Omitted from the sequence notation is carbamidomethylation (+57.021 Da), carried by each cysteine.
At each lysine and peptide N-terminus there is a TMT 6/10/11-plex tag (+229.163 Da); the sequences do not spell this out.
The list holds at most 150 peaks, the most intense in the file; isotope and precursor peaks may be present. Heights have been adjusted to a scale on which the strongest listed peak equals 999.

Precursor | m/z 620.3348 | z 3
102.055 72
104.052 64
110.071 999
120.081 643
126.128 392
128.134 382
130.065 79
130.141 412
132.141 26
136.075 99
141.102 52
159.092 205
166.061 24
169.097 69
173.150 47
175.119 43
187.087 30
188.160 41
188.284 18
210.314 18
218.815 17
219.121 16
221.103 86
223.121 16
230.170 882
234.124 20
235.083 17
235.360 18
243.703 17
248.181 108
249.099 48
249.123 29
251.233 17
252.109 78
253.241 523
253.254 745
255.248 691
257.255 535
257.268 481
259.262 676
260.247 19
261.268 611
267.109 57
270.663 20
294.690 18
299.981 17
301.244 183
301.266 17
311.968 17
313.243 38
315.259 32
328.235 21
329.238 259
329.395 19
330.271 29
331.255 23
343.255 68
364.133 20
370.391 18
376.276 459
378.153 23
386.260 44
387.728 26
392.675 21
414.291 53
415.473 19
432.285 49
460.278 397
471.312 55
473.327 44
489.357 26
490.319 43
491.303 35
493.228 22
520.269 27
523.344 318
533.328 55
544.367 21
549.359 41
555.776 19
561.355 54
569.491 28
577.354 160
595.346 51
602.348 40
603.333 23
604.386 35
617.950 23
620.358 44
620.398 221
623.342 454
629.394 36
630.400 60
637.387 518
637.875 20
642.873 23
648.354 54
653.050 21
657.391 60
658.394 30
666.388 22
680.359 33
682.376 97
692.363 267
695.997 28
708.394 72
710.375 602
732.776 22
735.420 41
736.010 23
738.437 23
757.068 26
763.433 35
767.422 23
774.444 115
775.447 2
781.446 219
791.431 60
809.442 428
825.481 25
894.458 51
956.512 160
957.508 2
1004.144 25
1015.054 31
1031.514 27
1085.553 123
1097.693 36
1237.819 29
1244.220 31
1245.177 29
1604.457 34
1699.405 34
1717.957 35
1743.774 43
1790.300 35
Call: VMYSVFEHNFK, firm, 99%
Formula: C82[13C]8H133N17[15N]2O21S
Monoisotopic mass: 1857.9853 Da
Mass error: -1.5 ppm
Intensity explained: 53%
Backbone bonds with an ion: 10 of 10
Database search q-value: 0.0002
Protein's organism: Mytilus galloprovincialis
Observed mass: 1857.983 Da
Residues whose order the peaks leave open: none
Assigned peaks: imm(E) 102.055; imm(M) 104.052; imm(H) 110.071; imm(F) 120.081; tag reporter 126.128; tag reporter 128.134; tag reporter 130.141; imm(Y) 136.075; tag ion 230.170; internal EH-H2O 249.099; internal HN 252.109; internal EH 267.109; a1 301.244; b1 329.238; y1 376.276; y4(2+) 387.728; a2 432.285; b2 460.278; y2 523.344; a3 595.346; b3 623.342; y3 637.387; a4 682.376; b4-H2O 692.363; b4 710.375; y4 774.444; y4 M+1 775.447; a5 781.446; b5-H2O 791.431; b5 809.442; b6 956.512; b6 M+1 957.508; b7 1085.553

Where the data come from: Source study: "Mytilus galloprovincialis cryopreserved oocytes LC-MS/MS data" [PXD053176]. Species of origin: Mytilus galloprovincialis. Recorded for this sample: material: oocytes; multiplexed conditions: seawater control, DMSO 1.5 M, ethylene glycol 1.5 M, each cryoprotectant with flash freezing or monitored slow freezing; fraction: 7. Cleavage enzyme: trypsin. MS instrument: LTQ Orbitrap Elite.